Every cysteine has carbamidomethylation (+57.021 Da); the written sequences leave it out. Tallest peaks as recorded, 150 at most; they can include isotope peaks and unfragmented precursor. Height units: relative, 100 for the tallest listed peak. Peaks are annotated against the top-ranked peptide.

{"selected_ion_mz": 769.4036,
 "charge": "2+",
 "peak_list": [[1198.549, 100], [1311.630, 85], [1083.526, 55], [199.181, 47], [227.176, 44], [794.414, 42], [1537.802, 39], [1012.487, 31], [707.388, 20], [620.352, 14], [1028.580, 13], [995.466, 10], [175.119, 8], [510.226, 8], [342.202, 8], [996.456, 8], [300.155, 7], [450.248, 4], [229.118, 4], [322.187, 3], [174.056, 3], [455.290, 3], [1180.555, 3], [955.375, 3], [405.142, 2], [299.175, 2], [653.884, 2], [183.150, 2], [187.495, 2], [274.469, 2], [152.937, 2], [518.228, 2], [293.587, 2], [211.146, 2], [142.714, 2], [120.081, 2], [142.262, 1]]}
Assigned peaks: [(175.119, "y1"), (322.187, "y2"), (450.248, "y3"), (620.352, "y5"), (707.388, "y6"), (794.414, "y7"), (1012.487, "y8"), (1083.526, "y9"), (1198.549, "y10"), (1311.630, "y11"), (227.176, "b2"), (455.290, "b4"), (995.466, "y8-NH3"), (1180.555, "y10-H2O"), (199.181, "a2"), (1537.802, "precursor"), (229.118, "LD internal"), (300.155, "LDA internal"), (342.202, "LLD internal"), (405.142, "DAW(+31.99) internal"), (518.228, "LDAW(+31.99) internal"), (120.081, "imm. F")]
Rank 1: ILLDAW(+31.99)SSGLQFR
Est. probability: 90%
Next best: none found
PTMs: dioxidation on W6
Monoisotopic mass: 1536.7936 Da
Mass error: -0.6 ppm
Explained intensity: 91%
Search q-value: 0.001
Protein: Translation initiation factor eIF2B subunit delta (LOC113496780, A0A7E5VUG7)
Neutral mass: 1536.793 Da

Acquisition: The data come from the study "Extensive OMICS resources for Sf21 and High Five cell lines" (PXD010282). Species listed for the study: Spodoptera frugiperda and Trichoplusia ni. The digest was prepared with trypsin. Multiply charged fragments may be listed at their singly charged m/z, since the data were charge-deconvoluted.